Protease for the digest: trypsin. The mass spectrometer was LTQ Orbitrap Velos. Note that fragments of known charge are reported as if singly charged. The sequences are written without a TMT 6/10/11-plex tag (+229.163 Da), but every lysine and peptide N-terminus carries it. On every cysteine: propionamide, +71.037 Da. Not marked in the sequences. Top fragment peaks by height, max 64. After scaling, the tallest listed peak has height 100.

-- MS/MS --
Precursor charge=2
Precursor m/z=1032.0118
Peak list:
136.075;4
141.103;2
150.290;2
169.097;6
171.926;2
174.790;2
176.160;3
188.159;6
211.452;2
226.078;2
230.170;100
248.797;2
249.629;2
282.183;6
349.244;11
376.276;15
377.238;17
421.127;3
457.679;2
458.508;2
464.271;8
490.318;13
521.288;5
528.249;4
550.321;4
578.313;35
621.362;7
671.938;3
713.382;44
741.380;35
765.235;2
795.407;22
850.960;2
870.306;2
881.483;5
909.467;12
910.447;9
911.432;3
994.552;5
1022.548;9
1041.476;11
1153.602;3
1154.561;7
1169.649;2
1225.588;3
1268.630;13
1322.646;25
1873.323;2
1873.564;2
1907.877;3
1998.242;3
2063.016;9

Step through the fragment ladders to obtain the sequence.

Precursor m/z 1032.0118 at 2+ works out to 2062.009 Da neutral mass.

y series, reading in from the C-terminus, initial value water plus a proton (19.018):
y1 376.276: +357.258 = K(+229.16)
y2 490.318: +114.042 = N
y3 621.362: +131.044 = M
y4 795.407: +174.045 = C(+71.04)
y5 910.447: +115.040 = D
y6 1041.476: +131.029 = M
y7 1154.561: +113.085 = L/I
y8 1225.588: +71.027 = A
y9 1322.646: +97.058 = P
Step from the last y ion to MH+: 740.37 = a gap, not read here

The b ions, taken from the N-terminus, build up from a proton (1.007):
b1 377.238: +376.231 = F with the terminal +229.16
b2 464.271: +87.033 = S
b3 521.288: +57.017 = G
b4 578.313: +57.025 = G
b5 741.380: +163.067 = Y
b7 909.467: +168.087 = possibly A + P (order not shown)
b8 1022.548: +113.081 = L/I
b9 1153.602: +131.054 = M
b10 1268.630: +115.028 = D

Peptide match FSGGYPALMDCMNK; calc. mass 2062.009 Da. These steps cannot tell L from I.

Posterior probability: 99%
Peaks accounted for: 136.075 is Imm-Y, 141.103 is internal PA-CO, 169.097 is internal PA, 230.170 is cleaved tag, 282.183 is internal PAL, 349.244 is a1, 376.276 is y1, 377.238 is b1, 464.271 is b2, 490.318 is y2, 521.288 is b3, 528.249 is internal PALMD, 550.321 is a4, 578.313 is b4, 621.362 is y3, 713.382 is a5, 741.380 is b5, 795.407 is y4, 909.467 is b7, 910.447 is y5, 994.552 is a8, 1022.548 is b8, 1041.476 is y6, 1153.602 is b9, 1154.561 is y7, 1225.588 is y8, 1268.630 is b10, 1322.646 is y9, 2063.016 is precursor